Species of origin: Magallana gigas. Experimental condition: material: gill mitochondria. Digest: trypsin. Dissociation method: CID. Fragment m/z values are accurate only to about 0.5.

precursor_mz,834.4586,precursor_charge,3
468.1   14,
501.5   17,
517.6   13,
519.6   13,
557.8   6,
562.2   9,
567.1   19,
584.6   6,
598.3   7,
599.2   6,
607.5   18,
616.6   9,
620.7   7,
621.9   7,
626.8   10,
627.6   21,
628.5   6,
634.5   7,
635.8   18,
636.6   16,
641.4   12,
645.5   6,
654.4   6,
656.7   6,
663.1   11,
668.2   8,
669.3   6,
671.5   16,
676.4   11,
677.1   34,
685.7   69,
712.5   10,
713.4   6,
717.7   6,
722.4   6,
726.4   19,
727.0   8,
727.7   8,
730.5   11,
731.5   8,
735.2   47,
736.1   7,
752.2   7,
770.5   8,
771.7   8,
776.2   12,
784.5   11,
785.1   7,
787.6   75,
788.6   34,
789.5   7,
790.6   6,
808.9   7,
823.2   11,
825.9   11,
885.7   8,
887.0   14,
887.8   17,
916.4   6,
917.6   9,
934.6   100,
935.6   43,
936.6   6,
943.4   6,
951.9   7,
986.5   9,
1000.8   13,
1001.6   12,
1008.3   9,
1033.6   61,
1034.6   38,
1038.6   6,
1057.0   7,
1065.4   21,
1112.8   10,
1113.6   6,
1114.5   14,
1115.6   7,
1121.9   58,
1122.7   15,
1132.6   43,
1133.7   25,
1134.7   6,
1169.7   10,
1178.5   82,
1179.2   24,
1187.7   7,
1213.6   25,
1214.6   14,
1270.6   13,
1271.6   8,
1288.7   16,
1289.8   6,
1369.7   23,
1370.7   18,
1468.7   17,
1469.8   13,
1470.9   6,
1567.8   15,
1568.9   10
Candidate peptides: {"GMALNLERDNVGVVVFGNDKLIK": "almost certain, 99%"}
Theoretical neutral mass: 2500.3472 Da; Precursor mass error: +2.7 ppm; Share of listed intensity explained: 65%; Backbone bonds with an ion: 11 of 22
Ions assigned: 730.5 y6, 787.6 y7, 934.6 y8, 1033.6 y9, 1132.6 y10, 567.1 y10(2+), 616.6 y11(2+), 1288.7 y12, 808.9 y15(2+), 1008.3 y18(2+), 1114.5 b10, 1213.6 b11, 1270.6 b12, 635.8 b12(2+), 1369.7 b13, 685.7 b13(2+), 1468.7 b14, 735.2 b14(2+), 1567.8 b15, 784.5 b15(2+), 1178.5 b22(2+), 712.5 y6-18, 770.5 y7-17, 916.4 y8-18, 626.8 b12-18(2+), 676.4 b13-18(2+), 501.5 y4 or y14(3+), 607.5 b11(2+) or y11-18(2+), 1065.4 y19(2+) or b20(2+), 1112.8 b21-18(2+) or y20-18(2+), 1121.9 y20(2+) or b21(2+), 713.4 y6-18 isotope, 788.6 y7 isotope, 935.6 y8 isotope, 1034.6 y9 isotope, 1133.7 y10 isotope, 1214.6 b11 isotope, 1271.6 b12 isotope, 1289.8 y12 isotope, 1370.7 b13 isotope, 1469.8 b14 isotope, 1568.9 b15 isotope